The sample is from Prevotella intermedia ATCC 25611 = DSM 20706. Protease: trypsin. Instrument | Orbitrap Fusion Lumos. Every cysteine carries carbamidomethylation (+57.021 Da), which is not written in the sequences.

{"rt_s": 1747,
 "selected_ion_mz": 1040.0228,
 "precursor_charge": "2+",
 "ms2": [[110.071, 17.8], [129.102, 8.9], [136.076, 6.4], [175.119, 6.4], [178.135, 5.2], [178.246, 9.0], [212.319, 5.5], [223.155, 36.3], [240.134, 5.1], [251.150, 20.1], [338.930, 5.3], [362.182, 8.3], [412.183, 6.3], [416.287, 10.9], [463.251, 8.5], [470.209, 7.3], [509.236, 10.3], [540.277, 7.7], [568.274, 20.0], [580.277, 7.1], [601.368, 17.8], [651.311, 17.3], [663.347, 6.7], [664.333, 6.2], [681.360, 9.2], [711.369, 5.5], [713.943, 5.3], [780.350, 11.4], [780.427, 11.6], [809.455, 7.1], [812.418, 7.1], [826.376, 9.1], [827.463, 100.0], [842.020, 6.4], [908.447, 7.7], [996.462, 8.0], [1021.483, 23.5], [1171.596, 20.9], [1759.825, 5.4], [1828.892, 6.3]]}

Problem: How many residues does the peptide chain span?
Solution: 18 residues long.

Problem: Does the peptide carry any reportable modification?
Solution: No.

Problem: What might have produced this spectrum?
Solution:
#1 HIEEAAEKPYVTFTTSQK 99%

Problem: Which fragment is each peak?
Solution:
463.251	y4
711.369	y6
812.418	y7
1171.596	y10
1828.892	y16
251.150	b2
509.236	b4
580.277	b5
651.311	b6
780.350	b7
908.447	b8
129.102	y1-H2O
362.182	b3-H2O
223.155	a2
110.071	imm(H)
136.076	imm(Y)